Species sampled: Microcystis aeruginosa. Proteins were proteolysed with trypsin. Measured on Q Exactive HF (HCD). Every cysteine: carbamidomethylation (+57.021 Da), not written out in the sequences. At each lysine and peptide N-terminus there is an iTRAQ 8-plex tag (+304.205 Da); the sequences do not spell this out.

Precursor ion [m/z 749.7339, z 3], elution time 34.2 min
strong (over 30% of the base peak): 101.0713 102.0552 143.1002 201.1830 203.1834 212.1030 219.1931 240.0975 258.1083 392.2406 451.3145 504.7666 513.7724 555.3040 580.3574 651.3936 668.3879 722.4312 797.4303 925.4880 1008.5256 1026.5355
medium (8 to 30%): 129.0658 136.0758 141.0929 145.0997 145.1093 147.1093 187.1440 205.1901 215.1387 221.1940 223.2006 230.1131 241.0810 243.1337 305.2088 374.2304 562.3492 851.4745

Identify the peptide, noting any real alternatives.
- SYLEQTLEQEAAEK [99%]

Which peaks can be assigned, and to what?
Imm-Q (101.0713), Imm-E (102.0552), Imm-Y (136.0758), int(TL-CO) (187.1440), int(QT-H2O) (212.1030), int(TL) (215.1387), int(QT) (230.1131), int(EQ-H2O) (240.0975), int(LE) (243.1337), int(EQ) (258.1083), cleaved tag (305.2088), b1 (392.2406), y1 (451.3145), b2 (555.3040), y2-H2O (562.3492), y2 (580.3574), y3 (651.3936), b3 (668.3879), y4 (722.4312), b4 (797.4303), y5 (851.4745), b5 (925.4880), b6-H2O (1008.5256), b6 (1026.5355)

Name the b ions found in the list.
b1, b2, b3, b4, b5 and b6.

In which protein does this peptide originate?
Dynamin N-terminal domain-containing protein (MAE_23950, B0JH65), residues 736 to 749.